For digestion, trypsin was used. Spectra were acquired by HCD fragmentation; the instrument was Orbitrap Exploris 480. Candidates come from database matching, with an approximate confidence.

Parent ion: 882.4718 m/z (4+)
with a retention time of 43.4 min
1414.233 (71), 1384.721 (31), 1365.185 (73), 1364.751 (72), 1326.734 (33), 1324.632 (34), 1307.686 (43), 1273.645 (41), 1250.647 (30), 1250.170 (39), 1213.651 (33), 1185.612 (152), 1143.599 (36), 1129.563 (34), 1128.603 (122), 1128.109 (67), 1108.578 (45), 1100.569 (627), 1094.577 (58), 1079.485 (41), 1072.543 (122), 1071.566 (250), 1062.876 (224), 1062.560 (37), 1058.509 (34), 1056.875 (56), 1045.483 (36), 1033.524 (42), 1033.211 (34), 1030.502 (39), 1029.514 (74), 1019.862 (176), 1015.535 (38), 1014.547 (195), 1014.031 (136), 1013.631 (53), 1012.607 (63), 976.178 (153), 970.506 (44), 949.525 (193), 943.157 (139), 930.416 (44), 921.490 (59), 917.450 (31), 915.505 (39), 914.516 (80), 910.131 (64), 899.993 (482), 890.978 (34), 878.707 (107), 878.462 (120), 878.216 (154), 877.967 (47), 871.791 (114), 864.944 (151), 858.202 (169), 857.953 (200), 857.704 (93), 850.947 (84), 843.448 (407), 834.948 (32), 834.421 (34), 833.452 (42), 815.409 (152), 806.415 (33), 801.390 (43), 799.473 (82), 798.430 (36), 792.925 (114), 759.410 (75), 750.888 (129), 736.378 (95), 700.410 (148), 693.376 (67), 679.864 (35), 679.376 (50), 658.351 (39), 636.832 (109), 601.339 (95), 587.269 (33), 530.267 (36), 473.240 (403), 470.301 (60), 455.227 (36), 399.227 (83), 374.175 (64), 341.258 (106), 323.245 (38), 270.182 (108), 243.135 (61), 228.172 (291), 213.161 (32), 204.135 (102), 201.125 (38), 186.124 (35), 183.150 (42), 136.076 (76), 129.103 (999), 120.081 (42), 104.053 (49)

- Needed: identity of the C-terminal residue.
  Lysine (K)

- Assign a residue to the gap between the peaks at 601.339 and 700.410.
  The match is valine (V): gap 99.071, residue mass 99.068.

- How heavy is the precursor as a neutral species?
  3525.858 Da = 4 × (m/z − 1.00728).

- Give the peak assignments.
  y2 +GK = 204.14, y5 +PGD = 473.24, y7 +GK = 658.35, y8 +T = 759.41, y14++ = 736.38, y15++ +I = 792.93, y16++ +T = 843.45, y17++ +I = 899.99, y18++ +V = 949.53, y19++ +E = 1014.03, y20++ +D = 1071.57, y21++ +I = 1128.11, y22++ +D = 1185.61, y23+++ +K = 833.45, y24+++ +D = 871.79, y25+++ +D = 910.13, y26++ +V = 1414.23, y26+++ = 943.16, y28+++ +MV = 1019.86, y29+++ +E = 1062.88, y30+++ +L = 1100.57, y31++++ +K = 857.70, b2 +VK = 228.17, b3 +L = 341.26, b4 +E = 470.30, b5 +M = 601.34, b6 +V = 700.41, b7 +V = 799.47, b8 +D = 914.52, b11++ +DKD = 636.83, b12++ +I = 693.38, b13++ +D = 750.89, b14++ +E = 815.41, b15++ +V = 864.94, b16++ +I = 921.49, b24++ = 1384.72, b26+++ +TG = 976.18, b30+++ = 1108.58, y1-H2O = 129.10, y2-H2O = 186.12, y5-H2O = 455.23, y16-NH3++ = 834.95, y17-H2O++ = 890.98, y20-H2O++ = 1062.56, b3-H2O = 323.25, b14-H2O++ = 806.42, prec-H2O++++ = 877.97, prec-NH3++++ = 878.22, int. VI = 213.16, int. LE = 243.14, int. LEM = 374.18, M immonium = 104.05, y31++++ isotope = 857.95, y31++++ 2nd isotope = 858.20, prec-NH3++++ isotope = 878.46, prec-NH3++++ 2nd isotope = 878.71, y21++ isotope = 1128.60

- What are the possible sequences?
  - VKLEMVVDDKDIDEVITIIRENAETGKPGDGK (very strong)